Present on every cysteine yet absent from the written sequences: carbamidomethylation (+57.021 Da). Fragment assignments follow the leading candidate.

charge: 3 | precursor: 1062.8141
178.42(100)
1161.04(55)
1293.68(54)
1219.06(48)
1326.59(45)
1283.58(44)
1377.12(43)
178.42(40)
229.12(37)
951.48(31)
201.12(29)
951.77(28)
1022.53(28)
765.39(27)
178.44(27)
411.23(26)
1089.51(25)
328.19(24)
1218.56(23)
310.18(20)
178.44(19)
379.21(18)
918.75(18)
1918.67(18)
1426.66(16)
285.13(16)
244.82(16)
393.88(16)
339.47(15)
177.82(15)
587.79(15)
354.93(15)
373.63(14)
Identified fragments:
1283.58 y22++
229.12 b2+
328.19 b3+
310.18 b3-H2O+
1089.51 b19-NH3++
201.12 a2+
Leading candidate: DIVEYYNDSNGSHVLQGRFGCEIENNR selected as M+1 [0.50]

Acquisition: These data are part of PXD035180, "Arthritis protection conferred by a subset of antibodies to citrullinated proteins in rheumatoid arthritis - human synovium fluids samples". Sample from Homo sapiens. Sample conditions: material: synovial fluid, immunoprecipitated; clinical group: rheumatoid arthritis. Proteins were digested with trypsin. Run on Orbitrap Fusion Lumos, fragmented with HCD.